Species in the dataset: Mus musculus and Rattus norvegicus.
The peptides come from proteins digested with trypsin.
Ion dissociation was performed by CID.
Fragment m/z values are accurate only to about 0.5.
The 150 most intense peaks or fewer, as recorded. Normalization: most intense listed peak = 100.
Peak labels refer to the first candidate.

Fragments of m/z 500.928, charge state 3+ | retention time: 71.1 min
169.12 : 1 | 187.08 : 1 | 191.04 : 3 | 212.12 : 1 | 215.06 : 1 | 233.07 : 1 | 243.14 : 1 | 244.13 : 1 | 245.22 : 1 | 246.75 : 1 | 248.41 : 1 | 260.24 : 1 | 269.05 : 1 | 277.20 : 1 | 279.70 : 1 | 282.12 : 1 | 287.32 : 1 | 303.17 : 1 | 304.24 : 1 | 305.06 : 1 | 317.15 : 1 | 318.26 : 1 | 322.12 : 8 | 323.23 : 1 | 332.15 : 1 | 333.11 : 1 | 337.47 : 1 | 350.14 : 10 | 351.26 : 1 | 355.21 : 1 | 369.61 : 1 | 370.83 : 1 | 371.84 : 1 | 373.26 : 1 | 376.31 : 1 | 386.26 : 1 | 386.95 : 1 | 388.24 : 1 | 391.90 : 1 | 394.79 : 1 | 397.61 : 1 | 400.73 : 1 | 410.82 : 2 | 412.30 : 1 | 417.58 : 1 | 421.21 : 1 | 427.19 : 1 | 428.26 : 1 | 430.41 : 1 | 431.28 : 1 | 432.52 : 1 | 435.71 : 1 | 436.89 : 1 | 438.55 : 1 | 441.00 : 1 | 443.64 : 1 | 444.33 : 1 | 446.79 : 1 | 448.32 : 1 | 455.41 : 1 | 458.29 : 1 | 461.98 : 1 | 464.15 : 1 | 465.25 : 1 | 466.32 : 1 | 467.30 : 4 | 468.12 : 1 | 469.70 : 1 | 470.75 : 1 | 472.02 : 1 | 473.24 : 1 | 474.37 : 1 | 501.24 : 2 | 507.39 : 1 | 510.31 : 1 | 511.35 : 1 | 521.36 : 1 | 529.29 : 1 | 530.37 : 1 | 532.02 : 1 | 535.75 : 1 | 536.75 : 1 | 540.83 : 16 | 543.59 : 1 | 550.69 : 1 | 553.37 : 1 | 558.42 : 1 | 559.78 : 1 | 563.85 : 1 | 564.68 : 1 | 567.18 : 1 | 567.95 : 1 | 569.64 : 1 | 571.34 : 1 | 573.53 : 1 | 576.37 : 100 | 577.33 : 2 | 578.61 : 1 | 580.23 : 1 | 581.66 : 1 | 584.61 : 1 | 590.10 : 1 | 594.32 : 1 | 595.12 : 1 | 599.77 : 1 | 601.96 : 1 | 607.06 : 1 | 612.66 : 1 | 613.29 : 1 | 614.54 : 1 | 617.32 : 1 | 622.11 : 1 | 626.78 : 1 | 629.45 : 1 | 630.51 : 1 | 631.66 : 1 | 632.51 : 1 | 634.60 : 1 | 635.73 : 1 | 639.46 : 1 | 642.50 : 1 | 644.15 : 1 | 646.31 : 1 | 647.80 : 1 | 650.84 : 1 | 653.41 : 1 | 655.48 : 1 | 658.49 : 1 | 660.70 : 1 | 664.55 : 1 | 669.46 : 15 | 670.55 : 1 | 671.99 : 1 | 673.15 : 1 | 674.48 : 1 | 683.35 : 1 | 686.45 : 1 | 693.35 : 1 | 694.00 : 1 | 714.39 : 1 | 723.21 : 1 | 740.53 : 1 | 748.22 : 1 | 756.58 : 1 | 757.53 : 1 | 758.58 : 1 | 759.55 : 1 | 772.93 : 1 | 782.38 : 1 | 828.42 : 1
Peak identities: y6^2 (410.82); y7^2 +L (467.30); y8^2 +F (540.83); y9^2 +A (576.37); y10^2 +W (669.46); b2 +YW (350.14); a2 (322.12); b2 isotope (351.26)
Leading candidate: YWAFLFDNLRR
Match probability: 0.99
Modifications: none | Calculated monoisotopic mass: 1499.7674 Da | Share of listed intensity explained: 68% | Cleavages seen: 5 of 10